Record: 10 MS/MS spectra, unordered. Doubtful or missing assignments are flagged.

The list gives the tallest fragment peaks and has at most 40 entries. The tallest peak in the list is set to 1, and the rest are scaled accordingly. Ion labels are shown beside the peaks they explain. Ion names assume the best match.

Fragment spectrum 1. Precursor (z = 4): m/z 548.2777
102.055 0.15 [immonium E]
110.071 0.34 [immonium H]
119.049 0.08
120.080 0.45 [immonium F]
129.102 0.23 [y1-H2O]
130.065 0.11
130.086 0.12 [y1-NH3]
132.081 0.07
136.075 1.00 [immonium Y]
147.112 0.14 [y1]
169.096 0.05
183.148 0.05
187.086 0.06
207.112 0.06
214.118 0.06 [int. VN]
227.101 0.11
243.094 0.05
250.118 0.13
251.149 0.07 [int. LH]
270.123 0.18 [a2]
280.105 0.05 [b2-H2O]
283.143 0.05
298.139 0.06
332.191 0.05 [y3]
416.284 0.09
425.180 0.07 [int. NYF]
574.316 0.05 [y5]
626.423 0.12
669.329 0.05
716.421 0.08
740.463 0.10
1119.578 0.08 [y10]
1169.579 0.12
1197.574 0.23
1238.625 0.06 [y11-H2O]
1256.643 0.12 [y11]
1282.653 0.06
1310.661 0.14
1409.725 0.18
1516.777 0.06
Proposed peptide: (pyro)-QWVNYFLHTGHLHIEGQK
Confidence in the match: 90%
Elemental formula: C103H144N28O26
Matched intensity: 60%
Neutral mass: 2189.082 Da
Stretches of unproven order: Q1-L7, T9-H13, I14-E15, G16-Q17

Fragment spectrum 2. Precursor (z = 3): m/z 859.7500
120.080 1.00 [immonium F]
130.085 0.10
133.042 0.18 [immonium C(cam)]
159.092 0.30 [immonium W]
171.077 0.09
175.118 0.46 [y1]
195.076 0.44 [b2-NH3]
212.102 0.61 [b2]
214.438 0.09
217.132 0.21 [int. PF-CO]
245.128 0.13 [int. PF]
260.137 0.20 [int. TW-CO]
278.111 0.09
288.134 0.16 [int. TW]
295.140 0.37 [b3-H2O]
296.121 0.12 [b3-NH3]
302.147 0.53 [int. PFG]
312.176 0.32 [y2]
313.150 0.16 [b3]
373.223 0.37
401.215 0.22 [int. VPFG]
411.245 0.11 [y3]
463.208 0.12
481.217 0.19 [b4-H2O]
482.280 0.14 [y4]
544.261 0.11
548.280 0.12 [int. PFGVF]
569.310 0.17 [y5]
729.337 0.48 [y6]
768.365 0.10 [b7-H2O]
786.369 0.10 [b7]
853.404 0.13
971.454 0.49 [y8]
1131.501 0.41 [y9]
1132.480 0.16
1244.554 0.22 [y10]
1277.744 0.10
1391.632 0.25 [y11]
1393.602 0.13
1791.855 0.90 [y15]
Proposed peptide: NPTWTSVPFGVFLC(cam)LEC(cam)SAVHR
Confidence in the match: 99%
Elemental formula: C116H173N31O32S2
Matched intensity: 86%
Neutral mass: 2576.228 Da
Stretches of unproven order: N1-P2, W4-V7, P8-V11, L15-E16

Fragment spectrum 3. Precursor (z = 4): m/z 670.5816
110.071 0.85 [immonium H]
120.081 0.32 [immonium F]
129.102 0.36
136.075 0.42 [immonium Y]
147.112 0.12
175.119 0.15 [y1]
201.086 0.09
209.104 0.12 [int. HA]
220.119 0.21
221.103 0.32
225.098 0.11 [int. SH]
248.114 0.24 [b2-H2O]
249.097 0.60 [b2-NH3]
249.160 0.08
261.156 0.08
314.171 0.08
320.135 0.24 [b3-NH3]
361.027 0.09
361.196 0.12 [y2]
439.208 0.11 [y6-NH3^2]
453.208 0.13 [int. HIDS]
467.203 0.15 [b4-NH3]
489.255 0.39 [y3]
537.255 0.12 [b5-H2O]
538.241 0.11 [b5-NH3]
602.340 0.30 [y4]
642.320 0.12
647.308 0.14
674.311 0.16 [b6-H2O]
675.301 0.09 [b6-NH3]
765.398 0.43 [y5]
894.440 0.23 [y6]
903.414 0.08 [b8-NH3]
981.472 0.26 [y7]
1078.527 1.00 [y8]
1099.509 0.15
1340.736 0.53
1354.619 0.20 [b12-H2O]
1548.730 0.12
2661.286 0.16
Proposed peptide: QHAFAHIDSHLDKTPSEYIQWR
Confidence in the match: 90%
Elemental formula: C121H175N35O35
Matched intensity: 72%
Neutral mass: 2678.297 Da
Stretches of unproven order: Q1-T14

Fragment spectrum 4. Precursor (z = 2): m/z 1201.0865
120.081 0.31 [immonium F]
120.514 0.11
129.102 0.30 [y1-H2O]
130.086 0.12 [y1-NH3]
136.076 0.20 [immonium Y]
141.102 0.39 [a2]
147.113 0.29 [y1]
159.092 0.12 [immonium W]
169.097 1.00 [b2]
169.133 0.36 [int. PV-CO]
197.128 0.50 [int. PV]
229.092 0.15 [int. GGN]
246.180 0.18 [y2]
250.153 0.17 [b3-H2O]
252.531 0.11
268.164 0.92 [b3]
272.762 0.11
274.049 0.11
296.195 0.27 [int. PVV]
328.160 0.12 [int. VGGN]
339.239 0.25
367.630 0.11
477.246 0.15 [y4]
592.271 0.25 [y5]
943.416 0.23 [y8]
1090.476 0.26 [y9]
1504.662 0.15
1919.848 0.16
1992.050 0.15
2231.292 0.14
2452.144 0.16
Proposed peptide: APVVGGNFGVWGGLFSTYDC(cam)AVK
Confidence in the match: 90%
Elemental formula: C111H161N27O31S
Matched intensity: 80%
Neutral mass: 2400.158 Da
Stretches of unproven order: A1-P2, V4-L14, S16-Y18, C20-A21

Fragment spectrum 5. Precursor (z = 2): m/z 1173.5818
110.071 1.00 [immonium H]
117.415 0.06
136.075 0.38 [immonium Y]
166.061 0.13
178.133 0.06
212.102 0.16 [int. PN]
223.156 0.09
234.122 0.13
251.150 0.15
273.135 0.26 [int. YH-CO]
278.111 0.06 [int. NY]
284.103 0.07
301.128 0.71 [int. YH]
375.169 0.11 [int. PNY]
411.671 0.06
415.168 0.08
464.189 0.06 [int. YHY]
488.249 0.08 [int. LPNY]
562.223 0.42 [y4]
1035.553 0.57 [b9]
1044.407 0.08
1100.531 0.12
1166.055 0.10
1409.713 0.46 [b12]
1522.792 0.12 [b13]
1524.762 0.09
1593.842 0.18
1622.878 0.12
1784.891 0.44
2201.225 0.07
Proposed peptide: RLGYEVFGLPNYLVYHYNE
Confidence in the match: 60%
Neutral mass: 2345.149 Da

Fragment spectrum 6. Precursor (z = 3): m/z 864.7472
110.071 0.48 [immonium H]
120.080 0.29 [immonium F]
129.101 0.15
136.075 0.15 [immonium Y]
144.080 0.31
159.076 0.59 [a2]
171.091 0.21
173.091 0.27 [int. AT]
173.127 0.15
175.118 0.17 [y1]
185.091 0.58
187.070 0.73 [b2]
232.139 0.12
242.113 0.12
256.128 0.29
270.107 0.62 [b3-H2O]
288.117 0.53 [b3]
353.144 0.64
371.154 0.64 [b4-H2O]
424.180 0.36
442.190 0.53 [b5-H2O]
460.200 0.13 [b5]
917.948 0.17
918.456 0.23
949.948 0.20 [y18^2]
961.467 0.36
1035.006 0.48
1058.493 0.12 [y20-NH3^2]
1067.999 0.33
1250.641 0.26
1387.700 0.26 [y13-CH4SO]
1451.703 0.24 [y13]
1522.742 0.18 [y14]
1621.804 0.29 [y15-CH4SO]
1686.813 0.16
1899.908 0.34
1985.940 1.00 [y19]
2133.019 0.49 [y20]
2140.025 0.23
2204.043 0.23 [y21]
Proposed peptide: DATTAFSGGVYAHSNAAHNLLATM(ox)R
Confidence in the match: 90%
Elemental formula: C110H170N34O37S
Matched intensity: 60%
Neutral mass: 2591.220 Da
Stretches of unproven order: D1-A2, G8-Y11, H13-M24

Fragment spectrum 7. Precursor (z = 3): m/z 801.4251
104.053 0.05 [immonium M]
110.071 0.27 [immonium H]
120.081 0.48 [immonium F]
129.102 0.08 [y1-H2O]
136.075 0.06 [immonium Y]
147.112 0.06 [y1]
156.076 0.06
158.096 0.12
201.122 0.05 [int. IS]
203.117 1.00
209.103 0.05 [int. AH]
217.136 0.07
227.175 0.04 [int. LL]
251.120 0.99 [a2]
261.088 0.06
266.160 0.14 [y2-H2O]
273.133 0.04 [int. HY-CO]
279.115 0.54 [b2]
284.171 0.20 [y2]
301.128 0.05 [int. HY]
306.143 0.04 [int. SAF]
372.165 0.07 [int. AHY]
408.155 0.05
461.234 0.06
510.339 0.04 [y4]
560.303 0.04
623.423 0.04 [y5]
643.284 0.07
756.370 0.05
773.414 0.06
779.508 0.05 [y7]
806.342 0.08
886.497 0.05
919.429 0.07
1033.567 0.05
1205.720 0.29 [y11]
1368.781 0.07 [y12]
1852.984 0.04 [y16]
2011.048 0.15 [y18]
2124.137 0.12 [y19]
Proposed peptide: FMISAFEAHYPESLGVLLIHK
Confidence in the match: 99%
Elemental formula: C114H172N26O29S
Matched intensity: 68%
Neutral mass: 2401.253 Da
Stretches of unproven order: F1-M2, S4-A5, F6-H9, P11-L14, G15-V16

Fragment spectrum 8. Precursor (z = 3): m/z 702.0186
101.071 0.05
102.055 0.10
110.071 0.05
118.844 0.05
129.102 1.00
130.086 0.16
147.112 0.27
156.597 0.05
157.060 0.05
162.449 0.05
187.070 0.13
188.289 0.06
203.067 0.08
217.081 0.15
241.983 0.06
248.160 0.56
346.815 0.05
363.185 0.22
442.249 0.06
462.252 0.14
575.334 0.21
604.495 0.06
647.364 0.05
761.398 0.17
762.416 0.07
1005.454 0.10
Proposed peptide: none found
Neutral mass: 2103.034 Da

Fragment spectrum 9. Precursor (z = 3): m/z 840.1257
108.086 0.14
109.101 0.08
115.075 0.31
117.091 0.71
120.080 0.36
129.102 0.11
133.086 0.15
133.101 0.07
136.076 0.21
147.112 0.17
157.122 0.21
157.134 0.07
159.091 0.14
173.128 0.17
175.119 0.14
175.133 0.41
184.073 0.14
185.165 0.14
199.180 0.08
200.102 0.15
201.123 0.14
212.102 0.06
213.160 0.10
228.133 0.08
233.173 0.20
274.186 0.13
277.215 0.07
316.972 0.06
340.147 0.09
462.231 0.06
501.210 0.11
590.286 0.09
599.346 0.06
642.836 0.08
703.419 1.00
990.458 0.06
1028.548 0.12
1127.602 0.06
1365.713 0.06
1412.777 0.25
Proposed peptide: unassigned
Neutral mass: 2517.355 Da

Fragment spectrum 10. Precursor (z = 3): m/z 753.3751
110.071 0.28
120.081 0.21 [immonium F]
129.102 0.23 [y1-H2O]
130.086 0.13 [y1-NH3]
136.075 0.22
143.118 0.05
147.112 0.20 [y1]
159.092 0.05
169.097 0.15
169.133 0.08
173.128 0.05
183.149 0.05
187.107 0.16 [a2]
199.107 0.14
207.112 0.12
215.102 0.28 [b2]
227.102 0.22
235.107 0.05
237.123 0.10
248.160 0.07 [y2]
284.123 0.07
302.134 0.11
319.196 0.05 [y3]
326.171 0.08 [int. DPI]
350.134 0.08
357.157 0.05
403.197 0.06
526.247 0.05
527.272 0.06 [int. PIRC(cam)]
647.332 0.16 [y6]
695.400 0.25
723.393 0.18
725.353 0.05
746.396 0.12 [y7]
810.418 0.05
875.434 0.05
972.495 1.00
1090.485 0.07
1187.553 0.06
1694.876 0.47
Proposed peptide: VDTFDPIRC(cam)PDPVVAEQATK
Confidence in the match: 90%
Elemental formula: C98H156N26O33S
Matched intensity: 30%
Neutral mass: 2257.103 Da
Stretches of unproven order: V1-D2, T3-V13, A15-Q17

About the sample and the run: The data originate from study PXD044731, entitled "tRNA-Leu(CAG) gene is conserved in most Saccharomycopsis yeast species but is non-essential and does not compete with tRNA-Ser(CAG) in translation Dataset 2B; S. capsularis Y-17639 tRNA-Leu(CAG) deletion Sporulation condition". The origin of the sample is Saccharomycopsis capsularis. Digestion: trypsin. Instrument: Q Exactive. Multiply charged fragments may be listed at their singly charged m/z, since the data were charge-deconvoluted.